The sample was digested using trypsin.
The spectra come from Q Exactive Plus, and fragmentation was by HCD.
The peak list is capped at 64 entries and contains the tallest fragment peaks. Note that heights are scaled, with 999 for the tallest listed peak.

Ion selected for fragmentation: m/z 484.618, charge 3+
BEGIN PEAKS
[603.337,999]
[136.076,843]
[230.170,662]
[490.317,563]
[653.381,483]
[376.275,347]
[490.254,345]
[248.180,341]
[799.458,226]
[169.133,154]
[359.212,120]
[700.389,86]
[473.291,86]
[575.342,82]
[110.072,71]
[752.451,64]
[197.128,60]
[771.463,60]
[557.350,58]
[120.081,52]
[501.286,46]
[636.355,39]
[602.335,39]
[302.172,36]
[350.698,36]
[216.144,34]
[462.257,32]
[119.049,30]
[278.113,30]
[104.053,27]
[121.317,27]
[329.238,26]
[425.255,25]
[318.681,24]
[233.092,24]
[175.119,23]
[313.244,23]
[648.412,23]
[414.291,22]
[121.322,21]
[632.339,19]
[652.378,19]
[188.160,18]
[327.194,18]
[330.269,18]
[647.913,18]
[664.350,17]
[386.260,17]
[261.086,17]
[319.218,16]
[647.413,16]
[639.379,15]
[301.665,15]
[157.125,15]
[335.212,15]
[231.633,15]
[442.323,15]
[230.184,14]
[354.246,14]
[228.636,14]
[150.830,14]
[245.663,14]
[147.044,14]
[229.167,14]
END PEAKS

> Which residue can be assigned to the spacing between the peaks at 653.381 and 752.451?
Peak-to-peak difference 99.070; matches valine (V), residue mass 99.068.

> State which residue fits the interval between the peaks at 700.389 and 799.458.
It works out to 99.069, which fits valine (V) (residue mass 99.068).

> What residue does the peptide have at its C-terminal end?
That is lysine (K).

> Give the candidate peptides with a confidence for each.
[TMT6plex]-EMLPVYNK[TMT6plex] [0.99]

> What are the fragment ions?
104.053 [Imm-M], 136.076 [Imm-Y], 169.133 [internal PV-28], 197.128 [internal PV], 230.170 [tag ion], 245.663 [y2(2+)], 278.113 [internal YN], 318.681 [y3-17(2+)], 327.194 [y3(2+)], 359.212 [b1], 376.275 [y1], 425.255 [y5(2+)], 462.257 [a2], 473.291 [y2-17], 490.254 [b2], 490.317 [y2], 575.342 [a3], 603.337 [b3], 636.355 [y3-17], 653.381 [y3], 700.389 [b4], 752.451 [y4], 771.463 [a5], 799.458 [b5]

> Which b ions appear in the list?
b1, b2, b3, b4 and b5.